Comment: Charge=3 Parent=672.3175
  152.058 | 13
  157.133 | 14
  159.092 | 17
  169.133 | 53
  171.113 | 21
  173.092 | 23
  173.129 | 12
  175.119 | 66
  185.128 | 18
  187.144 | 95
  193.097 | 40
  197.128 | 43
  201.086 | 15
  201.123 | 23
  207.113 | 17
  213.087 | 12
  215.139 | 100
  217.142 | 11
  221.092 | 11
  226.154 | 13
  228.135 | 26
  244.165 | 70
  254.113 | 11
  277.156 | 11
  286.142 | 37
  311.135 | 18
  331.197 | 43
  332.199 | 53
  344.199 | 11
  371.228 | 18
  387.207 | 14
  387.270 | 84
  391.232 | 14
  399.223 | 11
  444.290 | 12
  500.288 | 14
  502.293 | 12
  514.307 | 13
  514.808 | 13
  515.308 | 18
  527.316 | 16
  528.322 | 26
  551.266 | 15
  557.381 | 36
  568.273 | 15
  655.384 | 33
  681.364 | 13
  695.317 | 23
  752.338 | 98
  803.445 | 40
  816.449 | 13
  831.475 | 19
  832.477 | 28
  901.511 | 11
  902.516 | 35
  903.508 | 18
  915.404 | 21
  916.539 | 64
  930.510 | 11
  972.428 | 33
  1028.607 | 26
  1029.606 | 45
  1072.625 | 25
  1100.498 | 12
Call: IGYSFLYAGAGYGGSC[Carbamidomethyl]FPK
ID confidence: 0.99
PTMs: carbamidomethylation on C16 | Precursor error: +0.6 ppm | Share of listed intensity explained: 20% | Cleavages seen: 11 of 18 | Protein match: UDP-glucose 6-dehydrogenase (ugd, Q1LQG4) | Taxon: Cupriavidus metallidurans | Measured neutral mass: 2013.931 Da
Marked peaks:
b_2	171.113
y_2-18	226.154
y_2	244.165
y_5-17^2	311.135
y_3	391.232
y_4	551.266
b_5	568.273
b_6	681.364
y_6	695.317
y_7	752.338
y_8	915.404
y_9	972.428
y_11	1100.498

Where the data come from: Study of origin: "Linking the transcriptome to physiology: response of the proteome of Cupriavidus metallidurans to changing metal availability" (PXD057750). The sample was taken from Cupriavidus metallidurans CH34. Experimental condition: medium: Tris-buffered mineral salt medium with sodium gluconate. Protease: trypsin. Spectra were recorded on Orbitrap Exploris 480 using HCD fragmentation.